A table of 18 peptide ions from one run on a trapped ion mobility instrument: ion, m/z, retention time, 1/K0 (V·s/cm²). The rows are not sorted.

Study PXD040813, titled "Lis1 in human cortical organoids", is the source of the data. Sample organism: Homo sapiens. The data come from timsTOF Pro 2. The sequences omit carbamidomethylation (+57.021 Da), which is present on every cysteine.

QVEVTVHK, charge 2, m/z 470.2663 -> 1/K0 0.781, RT 7.7 min
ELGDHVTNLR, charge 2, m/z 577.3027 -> 1/K0 0.877, RT 20.8 min
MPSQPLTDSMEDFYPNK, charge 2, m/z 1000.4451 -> 1/K0 1.109, RT 59.6 min
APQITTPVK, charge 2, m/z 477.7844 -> 1/K0 0.797, RT 22.5 min
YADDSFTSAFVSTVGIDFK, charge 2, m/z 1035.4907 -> 1/K0 1.148, RT 84.6 min
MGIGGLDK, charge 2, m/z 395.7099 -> 1/K0 0.706, RT 25.6 min
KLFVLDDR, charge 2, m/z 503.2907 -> 1/K0 0.831, RT 35.9 min
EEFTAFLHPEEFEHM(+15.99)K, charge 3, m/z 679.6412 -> 1/K0 0.875, RT 56.0 min
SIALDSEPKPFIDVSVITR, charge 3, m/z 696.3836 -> 1/K0 0.849, RT 67.4 min
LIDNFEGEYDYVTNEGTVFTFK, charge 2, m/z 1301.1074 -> 1/K0 1.267, RT 80.7 min
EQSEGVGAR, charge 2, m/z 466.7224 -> 1/K0 0.753, RT 2.6 min
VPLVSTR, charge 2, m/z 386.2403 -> 1/K0 0.735, RT 19.2 min
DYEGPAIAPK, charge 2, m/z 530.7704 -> 1/K0 0.830, RT 28.4 min
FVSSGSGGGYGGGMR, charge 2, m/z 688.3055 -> 1/K0 0.904, RT 20.6 min
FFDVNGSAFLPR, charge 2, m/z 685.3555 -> 1/K0 0.921, RT 69.9 min
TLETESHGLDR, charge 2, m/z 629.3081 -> 1/K0 0.916, RT 12.8 min
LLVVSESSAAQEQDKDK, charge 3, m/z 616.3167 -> 1/K0 0.869, RT 25.6 min
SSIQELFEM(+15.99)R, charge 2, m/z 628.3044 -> 1/K0 0.889, RT 52.5 min